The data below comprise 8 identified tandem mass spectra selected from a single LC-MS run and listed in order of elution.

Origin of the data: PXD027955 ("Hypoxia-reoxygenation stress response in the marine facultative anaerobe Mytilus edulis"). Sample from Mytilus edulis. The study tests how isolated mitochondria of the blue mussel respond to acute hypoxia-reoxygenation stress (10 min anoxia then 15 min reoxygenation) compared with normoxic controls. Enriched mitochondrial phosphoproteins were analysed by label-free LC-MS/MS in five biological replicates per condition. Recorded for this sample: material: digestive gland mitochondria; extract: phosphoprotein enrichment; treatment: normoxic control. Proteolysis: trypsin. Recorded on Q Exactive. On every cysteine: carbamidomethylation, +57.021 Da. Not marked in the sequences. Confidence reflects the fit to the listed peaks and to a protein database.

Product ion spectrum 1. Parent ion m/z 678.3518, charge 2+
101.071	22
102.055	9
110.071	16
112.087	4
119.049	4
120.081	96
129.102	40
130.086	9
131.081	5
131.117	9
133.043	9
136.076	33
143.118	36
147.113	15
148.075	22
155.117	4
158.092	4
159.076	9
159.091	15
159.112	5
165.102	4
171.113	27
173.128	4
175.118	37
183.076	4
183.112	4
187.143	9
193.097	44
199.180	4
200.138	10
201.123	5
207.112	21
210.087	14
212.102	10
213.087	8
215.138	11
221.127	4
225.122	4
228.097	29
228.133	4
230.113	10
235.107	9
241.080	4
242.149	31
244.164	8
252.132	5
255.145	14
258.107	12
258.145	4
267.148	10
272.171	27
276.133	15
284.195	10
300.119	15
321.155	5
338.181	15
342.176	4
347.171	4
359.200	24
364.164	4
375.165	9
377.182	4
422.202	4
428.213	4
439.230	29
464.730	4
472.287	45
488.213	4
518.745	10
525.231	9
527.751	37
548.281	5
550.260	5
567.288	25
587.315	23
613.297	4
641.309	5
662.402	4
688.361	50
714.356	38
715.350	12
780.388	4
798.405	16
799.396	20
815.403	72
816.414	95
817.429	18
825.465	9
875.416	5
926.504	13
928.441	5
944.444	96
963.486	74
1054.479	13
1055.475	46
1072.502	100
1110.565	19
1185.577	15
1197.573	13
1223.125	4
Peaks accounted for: {"175.118": "y1 +R", "338.181": "y2 +Y", "439.230": "y3 +T", "567.288": "y4 +Q", "714.356": "y5 +F", "815.403": "y6 +T", "944.444": "y7 +E", "1072.502": "y8 +Q", "1185.577": "y9 +I", "171.113": "b2 +GL", "284.195": "b3 +I", "158.092": "y1-17", "321.155": "y2-17", "422.202": "y3-17", "550.260": "y4-17", "1054.479": "y8-18", "1055.475": "y8-17", "527.751": "y8-18^2", "143.118": "a2", "212.102": "internal-QT-18", "230.113": "internal-QT", "242.149": "internal-IQ", "258.107": "internal-QE", "276.133": "internal-FQ", "377.182": "internal-TFQ", "101.071": "immonium Q", "102.055": "immonium E", "112.087": "immonium R-17", "120.081": "immonium F", "136.076": "immonium Y"}
Call: GLIQETFQTYR
Match confidence: 99%
Modifications: none
Monoisotopic mass: 1354.6881 Da
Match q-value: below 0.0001

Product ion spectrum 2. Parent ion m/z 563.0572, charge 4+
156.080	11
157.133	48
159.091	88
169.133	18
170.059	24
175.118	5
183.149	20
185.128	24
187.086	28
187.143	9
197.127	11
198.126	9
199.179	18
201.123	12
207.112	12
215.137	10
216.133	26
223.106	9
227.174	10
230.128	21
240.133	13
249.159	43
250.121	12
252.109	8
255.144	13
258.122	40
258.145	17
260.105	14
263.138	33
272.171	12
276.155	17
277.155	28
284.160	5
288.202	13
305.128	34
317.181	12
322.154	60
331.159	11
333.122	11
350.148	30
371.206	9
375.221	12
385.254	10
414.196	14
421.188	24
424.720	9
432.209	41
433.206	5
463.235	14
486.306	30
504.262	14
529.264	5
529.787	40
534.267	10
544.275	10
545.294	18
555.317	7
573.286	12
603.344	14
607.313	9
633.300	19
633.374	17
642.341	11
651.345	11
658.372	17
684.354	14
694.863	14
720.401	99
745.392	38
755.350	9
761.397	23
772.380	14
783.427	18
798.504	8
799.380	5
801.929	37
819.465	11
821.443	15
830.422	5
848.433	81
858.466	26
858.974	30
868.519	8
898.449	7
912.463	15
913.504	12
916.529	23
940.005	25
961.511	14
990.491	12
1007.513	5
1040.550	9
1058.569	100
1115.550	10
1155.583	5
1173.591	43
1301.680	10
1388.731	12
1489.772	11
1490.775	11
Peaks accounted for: {"276.155": "y2 +EK", "375.221": "y3 +V", "504.262": "y4 +E", "633.300": "y5 +E", "761.397": "y6 +K", "848.433": "y7 +S", "424.720": "y7^2", "961.511": "y8 +I", "1058.569": "y9 +P", "529.787": "y9^2", "1173.591": "y10 +D", "1301.680": "y11 +K", "651.345": "y11^2", "1388.731": "y12 +S", "694.863": "y12^2", "1489.772": "y13 +T", "745.392": "y13^2", "801.929": "y14^2 +I", "858.466": "y15^2 +L", "940.005": "y16^2 +Y", "185.128": "b2 +LA", "371.206": "b3 +W", "534.267": "b4 +Y", "258.145": "y2-18", "830.422": "y7-18", "1040.550": "y9-18", "1155.583": "y10-18", "642.341": "y11-18^2", "157.133": "a2", "317.181": "internal-TSK", "331.159": "internal-SKD", "421.188": "internal-AWY", "432.209": "internal-TSKD", "463.235": "internal-WYL", "684.354": "internal-PISKEE", "159.091": "immonium W", "858.974": "y15^2 iso1", "1490.775": "y13 iso1"}
Call: LAWYLITSKDPISKEEVEK
Match confidence: 99%
Modifications: none
Monoisotopic mass: 2248.1991 Da
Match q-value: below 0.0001

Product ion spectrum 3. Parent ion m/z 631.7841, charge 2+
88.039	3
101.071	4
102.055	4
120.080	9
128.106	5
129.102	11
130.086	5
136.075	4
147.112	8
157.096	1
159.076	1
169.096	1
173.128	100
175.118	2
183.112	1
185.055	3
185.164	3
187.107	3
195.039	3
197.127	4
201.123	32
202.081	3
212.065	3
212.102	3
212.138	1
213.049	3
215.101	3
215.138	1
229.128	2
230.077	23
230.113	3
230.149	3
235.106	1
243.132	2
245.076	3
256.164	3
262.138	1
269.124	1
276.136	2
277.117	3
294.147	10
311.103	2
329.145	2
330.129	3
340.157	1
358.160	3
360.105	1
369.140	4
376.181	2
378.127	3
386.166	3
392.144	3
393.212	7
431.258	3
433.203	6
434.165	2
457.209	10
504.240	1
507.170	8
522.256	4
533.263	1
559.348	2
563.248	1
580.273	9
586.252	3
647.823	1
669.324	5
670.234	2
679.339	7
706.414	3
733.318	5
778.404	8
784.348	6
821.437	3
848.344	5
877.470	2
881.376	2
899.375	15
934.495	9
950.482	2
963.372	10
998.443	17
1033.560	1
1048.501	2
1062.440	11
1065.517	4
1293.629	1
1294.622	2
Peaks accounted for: {"147.112": "y1 +K", "294.147": "y2 +M(+15.99)", "457.209": "y3 +Y", "586.252": "y4 +E", "733.318": "y5 +F", "848.344": "y6 +D", "963.372": "y7 +D", "1062.440": "y8 +V", "201.123": "b2 +SI", "129.102": "y1-18", "130.086": "y1-17", "230.149": "y2-64", "276.136": "y2-18", "277.117": "y2-17", "393.212": "y3-64", "522.256": "y4-64", "669.324": "y5-64", "358.160": "y5-18^2", "784.348": "y6-64", "899.375": "y7-64", "998.443": "y8-64", "183.112": "b2-18", "173.128": "a2", "187.107": "internal-VD-28", "215.101": "internal-VD", "311.103": "internal-YM(+15.99)", "330.129": "internal-VDD", "378.127": "internal-DDF", "392.144": "internal-DFE", "507.170": "internal-DDFE", "88.039": "immonium D", "102.055": "immonium E", "120.080": "immonium F", "136.075": "immonium Y"}
Call: SIVDDFEYM(+15.99)K
Match confidence: 99%
Modifications: oxidation on M9
Monoisotopic mass: 1261.5537 Da
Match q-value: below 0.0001
Another precursor seems to contribute: DNVGVVVFGNDK [z=2] - b2 230.077, y2 262.138, b3 329.145, y3 376.181, b4 386.166, y4 433.203, y5 580.273, y6 679.339, y7 778.404, y8 877.470, y9 934.495, y10 1033.560

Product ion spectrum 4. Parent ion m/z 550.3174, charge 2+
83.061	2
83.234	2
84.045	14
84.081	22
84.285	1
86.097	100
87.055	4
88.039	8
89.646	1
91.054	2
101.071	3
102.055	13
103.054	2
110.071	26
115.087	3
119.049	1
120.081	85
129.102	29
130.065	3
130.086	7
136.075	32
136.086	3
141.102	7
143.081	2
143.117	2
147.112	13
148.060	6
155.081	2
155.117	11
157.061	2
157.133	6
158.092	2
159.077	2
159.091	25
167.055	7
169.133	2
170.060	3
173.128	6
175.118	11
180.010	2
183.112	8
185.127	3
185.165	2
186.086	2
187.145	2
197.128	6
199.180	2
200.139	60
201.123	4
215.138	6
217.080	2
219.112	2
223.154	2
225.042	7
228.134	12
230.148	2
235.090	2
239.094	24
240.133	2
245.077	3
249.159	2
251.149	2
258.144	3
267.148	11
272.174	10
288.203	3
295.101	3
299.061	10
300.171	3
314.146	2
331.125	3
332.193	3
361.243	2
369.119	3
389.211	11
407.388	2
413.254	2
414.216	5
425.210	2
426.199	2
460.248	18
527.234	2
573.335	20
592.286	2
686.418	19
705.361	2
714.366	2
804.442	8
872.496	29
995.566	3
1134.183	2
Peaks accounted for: {"147.112": "y1 +K", "332.193": "y3 +GQ", "389.211": "y4 +G", "460.248": "y5 +A", "573.335": "y6 +L", "686.418": "y7 +L", "872.496": "y8 +W", "228.134": "b2 +NI", "414.216": "b3 +W", "129.102": "y1-18", "130.086": "y1-17", "258.144": "y2-17", "87.055": "a1", "200.139": "a2", "157.133": "internal-LA-28", "158.092": "internal-GQ-28", "185.127": "internal-LA", "186.086": "internal-GQ", "272.174": "internal-IW-28", "300.171": "internal-IW", "314.146": "internal-AGGQ", "413.254": "internal-IWL", "84.045": "immonium Q-17", "84.081": "immonium K-17", "86.097": "immonium L/I", "101.071": "immonium Q", "159.091": "immonium W"}
Call: NIWLLAGGQK
Match confidence: 99%
Modifications: none
Monoisotopic mass: 1098.6186 Da
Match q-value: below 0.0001

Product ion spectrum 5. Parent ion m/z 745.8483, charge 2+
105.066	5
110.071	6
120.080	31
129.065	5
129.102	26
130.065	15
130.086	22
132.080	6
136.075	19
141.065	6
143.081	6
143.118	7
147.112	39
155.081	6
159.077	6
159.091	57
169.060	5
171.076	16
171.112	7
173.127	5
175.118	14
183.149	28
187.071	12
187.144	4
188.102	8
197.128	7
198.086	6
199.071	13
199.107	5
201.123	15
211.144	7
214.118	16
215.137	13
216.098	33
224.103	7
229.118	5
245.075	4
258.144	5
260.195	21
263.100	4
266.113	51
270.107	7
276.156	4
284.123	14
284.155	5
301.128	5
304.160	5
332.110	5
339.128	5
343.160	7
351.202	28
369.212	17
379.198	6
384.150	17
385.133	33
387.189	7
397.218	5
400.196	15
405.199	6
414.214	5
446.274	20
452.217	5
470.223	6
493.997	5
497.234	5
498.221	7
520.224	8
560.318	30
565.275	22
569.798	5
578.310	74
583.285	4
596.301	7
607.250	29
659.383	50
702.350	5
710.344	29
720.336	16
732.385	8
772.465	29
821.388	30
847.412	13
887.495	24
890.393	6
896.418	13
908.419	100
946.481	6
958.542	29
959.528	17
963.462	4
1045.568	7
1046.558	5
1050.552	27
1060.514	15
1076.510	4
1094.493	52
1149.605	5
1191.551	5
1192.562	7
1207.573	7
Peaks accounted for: {"147.112": "y1 +K", "276.156": "y2 +E", "405.199": "y3 +E", "520.224": "y4 +D", "607.250": "y5 +S", "720.336": "y6 +L", "821.388": "y7 +T", "908.419": "y8 +S", "1094.493": "y9 +W", "1207.573": "y10 +L", "187.071": "b2 +EG", "284.123": "b3 +P", "583.285": "b5 +LW", "129.102": "y1-18", "130.086": "y1-17", "258.144": "y2-18", "387.189": "y3-18", "890.393": "y8-18", "169.060": "b2-18", "266.113": "b3-18", "379.198": "b4-18", "565.275": "b5-18", "159.077": "a2", "332.110": "internal-SDE", "159.091": "immonium W"}
Call: EGPLWSTLSDEEK
Match confidence: 90%
Modifications: none
Monoisotopic mass: 1489.6937 Da
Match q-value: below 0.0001

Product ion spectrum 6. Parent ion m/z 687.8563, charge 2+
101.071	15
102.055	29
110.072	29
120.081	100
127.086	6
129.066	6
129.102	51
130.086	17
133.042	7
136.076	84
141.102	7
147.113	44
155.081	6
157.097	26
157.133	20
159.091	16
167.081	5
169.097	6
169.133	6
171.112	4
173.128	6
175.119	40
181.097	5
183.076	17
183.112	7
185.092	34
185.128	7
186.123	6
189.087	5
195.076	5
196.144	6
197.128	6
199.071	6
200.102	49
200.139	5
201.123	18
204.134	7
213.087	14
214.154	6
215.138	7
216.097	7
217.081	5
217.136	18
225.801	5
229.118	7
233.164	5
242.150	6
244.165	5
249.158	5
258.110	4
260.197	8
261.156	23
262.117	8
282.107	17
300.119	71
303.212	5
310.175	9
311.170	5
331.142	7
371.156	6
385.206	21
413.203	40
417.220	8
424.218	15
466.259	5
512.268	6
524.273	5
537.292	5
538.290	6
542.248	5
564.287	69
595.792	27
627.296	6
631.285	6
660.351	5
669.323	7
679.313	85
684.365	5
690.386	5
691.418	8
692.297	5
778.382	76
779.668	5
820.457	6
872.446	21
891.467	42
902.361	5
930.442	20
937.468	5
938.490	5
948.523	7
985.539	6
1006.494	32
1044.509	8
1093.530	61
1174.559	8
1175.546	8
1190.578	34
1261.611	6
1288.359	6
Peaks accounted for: {"175.119": "y1 +R", "417.220": "y4 +GGQ", "564.287": "y5 +F", "679.313": "y6 +D", "778.382": "y7 +V", "891.467": "y8 +L", "1006.494": "y9 +D", "1093.530": "y10 +S", "1190.578": "y11 +P", "595.792": "y11^2", "1261.611": "y12 +A", "185.128": "b2 +IA", "157.133": "a2", "262.117": "internal-FGG", "282.107": "internal-PSD-18", "300.119": "internal-PSD", "371.156": "internal-APSD", "413.203": "internal-PSDL", "512.268": "internal-PSDLV", "627.296": "internal-PSDLVD", "101.071": "immonium Q", "120.081": "immonium F"}
Call: IAPSDLVDFGGQR
Match confidence: 99%
Modifications: none
Monoisotopic mass: 1373.6939 Da
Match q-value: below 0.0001

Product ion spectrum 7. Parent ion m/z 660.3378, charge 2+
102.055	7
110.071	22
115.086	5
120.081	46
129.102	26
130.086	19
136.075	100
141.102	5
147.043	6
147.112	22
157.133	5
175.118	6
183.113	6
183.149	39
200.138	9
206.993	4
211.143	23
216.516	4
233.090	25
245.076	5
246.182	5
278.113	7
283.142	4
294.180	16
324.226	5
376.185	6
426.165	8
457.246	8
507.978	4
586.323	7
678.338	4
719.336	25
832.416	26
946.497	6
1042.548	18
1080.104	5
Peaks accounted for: {"147.112": "y1 +K", "294.180": "y2 +F", "457.246": "y3 +Y", "719.336": "y5 +FD", "832.416": "y6 +I", "1042.548": "y8 +PL", "278.113": "b2 +YN", "129.102": "y1-18", "130.086": "y1-17", "183.149": "internal-PL-28", "211.143": "internal-PL", "324.226": "internal-PLI", "376.185": "internal-IFD", "426.165": "internal-FDY", "586.323": "internal-PLIFD", "120.081": "immonium F", "136.075": "immonium Y"}
Call: YNPLIFDYFK
Match confidence: 99%
Modifications: none
Monoisotopic mass: 1318.6598 Da
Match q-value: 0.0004

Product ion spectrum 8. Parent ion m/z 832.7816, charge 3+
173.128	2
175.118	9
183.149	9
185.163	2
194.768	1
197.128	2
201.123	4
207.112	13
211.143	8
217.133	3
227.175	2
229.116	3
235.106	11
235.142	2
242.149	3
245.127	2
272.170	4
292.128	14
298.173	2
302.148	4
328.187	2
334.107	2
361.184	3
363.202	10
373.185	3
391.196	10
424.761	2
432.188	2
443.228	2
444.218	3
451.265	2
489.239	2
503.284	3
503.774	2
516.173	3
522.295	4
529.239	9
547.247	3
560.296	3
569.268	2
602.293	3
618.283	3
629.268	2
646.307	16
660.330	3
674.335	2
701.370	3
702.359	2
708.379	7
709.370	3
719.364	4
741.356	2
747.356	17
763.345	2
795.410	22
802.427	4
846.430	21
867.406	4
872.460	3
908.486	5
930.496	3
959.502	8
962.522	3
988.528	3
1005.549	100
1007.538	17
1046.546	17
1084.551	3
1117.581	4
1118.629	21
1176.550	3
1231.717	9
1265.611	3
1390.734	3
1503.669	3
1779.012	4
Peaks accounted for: {"175.118": "y1 +R", "451.265": "y3 +YI", "522.295": "y4 +A", "708.379": "y5 +W", "795.410": "y6 +S", "908.486": "y7 +I", "1005.549": "y8 +P", "1118.629": "y9 +L", "1231.717": "y10 +I", "235.106": "b2 +SF", "292.128": "b3 +G", "391.196": "b4 +V", "719.364": "b8", "1265.611": "b14", "988.528": "y8-17", "373.185": "b4-18", "207.112": "a2", "363.202": "a4", "173.128": "internal-IS-28", "183.149": "internal-LP-28", "201.123": "internal-IS", "211.143": "internal-LP", "217.133": "internal-PF-28", "227.175": "internal-IL", "245.127": "internal-PF", "298.173": "internal-PIS", "302.148": "internal-PFG", "547.247": "internal-PFGSSA"}
Call: SFGVVSAAPFGSSAILPISWAYIR
Match confidence: 99%
Modifications: none
Monoisotopic mass: 2495.3213 Da
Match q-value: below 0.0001